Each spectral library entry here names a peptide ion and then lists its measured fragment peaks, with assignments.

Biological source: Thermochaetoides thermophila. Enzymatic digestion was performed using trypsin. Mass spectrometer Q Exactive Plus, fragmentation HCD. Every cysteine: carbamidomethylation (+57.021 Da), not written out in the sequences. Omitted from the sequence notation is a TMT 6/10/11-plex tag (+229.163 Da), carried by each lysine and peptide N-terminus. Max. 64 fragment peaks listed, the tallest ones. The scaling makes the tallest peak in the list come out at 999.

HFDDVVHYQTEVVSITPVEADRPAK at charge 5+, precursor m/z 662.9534
110.071 : 93 (H immonium)
169.133 : 80 (int. PV-CO)
173.128 : 50 (int. SI-CO)
173.469 : 39
175.119 : 97
197.128 : 34 (int. PV)
201.123 : 36 (int. SI)
230.170 : 120 (intact tag)
248.180 : 51
302.170 : 35 (int. SIT)
343.253 : 44
350.736 : 130 (y_4++)
376.275 : 61 (y_1)
404.569 : 82 (y_9+++)
417.245 : 35
443.768 : 74 (y_6++)
485.240 : 31
508.289 : 216 (y_7++)
540.276 : 159 (b_7++)
544.365 : 105 (y_3)
546.288 : 84
557.823 : 176 (y_8++)
586.412 : 52
588.317 : 42
605.849 : 50
606.350 : 999 (y_9++)
621.808 : 77 (b_8++)
629.321 : 58 (b_3)
634.861 : 93
656.874 : 351 (y_10++)
685.837 : 180 (b_9++)
701.409 : 43
713.417 : 76 (y_11++)
721.934 : 144
727.357 : 130 (b_10-H2O++)
736.361 : 91 (b_10++)
744.351 : 81 (b_4)
756.932 : 201 (y_12++)
766.909 : 39
778.870 : 43
786.456 : 101
786.884 : 44
791.877 : 160 (b_11-H2O++)
800.883 : 437 (b_11++)
806.465 : 40 (y_13++)
823.450 : 76 (y_20+++)
836.421 : 58
842.999 : 29
843.418 : 73 (b_5)
850.417 : 223 (b_12++)
850.918 : 266 (b_12++ 13C)
879.994 : 52
899.950 : 50 (b_13++)
907.518 : 88
915.510 : 46
916.012 : 124
916.513 : 171
917.016 : 222
934.462 : 122 (b_14-H2O++)
942.487 : 168 (b_6)
1054.567 : 31
1055.571 : 38
1056.574 : 41
1079.546 : 56 (b_7)
Assignment confidence: 0.99